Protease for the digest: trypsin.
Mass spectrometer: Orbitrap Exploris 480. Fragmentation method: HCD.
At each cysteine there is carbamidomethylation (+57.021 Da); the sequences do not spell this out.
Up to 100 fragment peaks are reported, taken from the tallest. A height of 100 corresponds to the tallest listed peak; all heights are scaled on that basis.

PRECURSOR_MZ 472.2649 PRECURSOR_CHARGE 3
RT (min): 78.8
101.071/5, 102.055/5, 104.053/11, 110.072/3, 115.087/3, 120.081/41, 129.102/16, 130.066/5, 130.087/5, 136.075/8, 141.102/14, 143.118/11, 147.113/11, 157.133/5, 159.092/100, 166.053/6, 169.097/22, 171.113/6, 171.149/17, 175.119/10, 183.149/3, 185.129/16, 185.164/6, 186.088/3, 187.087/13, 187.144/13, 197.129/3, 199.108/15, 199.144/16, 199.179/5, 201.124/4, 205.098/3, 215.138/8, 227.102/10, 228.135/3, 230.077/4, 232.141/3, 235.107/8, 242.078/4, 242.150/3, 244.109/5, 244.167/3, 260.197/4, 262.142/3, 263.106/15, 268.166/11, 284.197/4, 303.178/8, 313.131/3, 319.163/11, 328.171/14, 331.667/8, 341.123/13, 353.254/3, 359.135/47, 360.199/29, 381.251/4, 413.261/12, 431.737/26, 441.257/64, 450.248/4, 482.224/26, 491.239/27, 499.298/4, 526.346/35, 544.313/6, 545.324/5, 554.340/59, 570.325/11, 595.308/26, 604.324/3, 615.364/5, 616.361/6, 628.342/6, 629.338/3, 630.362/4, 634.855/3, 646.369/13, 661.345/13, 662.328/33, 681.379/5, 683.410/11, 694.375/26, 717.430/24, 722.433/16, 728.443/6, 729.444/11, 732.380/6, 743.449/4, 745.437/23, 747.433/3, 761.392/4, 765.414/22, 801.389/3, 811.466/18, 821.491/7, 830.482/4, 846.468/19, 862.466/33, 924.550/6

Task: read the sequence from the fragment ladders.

With a charge of 3+, the precursor at m/z 472.2649 amounts to 1413.773 Da as a neutral molecule.

y series, read from the C-terminus, starting from water plus a proton (19.018):
y1 175.119: +156.101 = R
y2 232.141: +57.022 = G
y3 303.178: +71.037 = A
y4 360.199: +57.021 = G
y5 491.239: +131.040 = M
y6 604.324: +113.085 = L/I
y7 661.345: +57.021 = G
y8 732.380: +71.035 = A
Going from the last y ion to the whole peptide (MH+): 682.40 = an unassigned stretch

Reading the b ions from the N-terminus, with a proton (1.007) as the start:
b? 570.325: +569.318 = an unassigned stretch
b? 683.410: +113.085 = L/I
b? 811.466: +128.056 = maybe Q, or A + G; order not shown
b? 924.550: +113.084 = L/I

From these steps alone: <569.318>LAGLMGAGR. L = Leu or Ile.

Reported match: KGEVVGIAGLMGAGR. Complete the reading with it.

KGEVVG weighs 569.317, for the gap of 569.318.
The peptide's calculated mass is 1413.776 Da.

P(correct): 99%
Assigned peaks:
175.12,y1
232.14,y2
303.18,y3
360.20,y4
491.24,y5
604.32,y6
661.35,y7
732.38,y8
570.33,b6
683.41,b7
811.47,b9
924.55,b10
169.10,b2-NH3
199.11,b4-NH3(2+)
102.06,E immonium
104.05,M immonium
Likely co-fragmented peptide: RNGLIPAVIYGDK (3+, m/z 472.60): y1 147.11, y2 262.14, y3 319.16, b3 328.17, b4 441.26, y4 482.22, b5 554.34, y5 595.31, y6 694.38, b7 722.43, y7 765.41, y8 862.47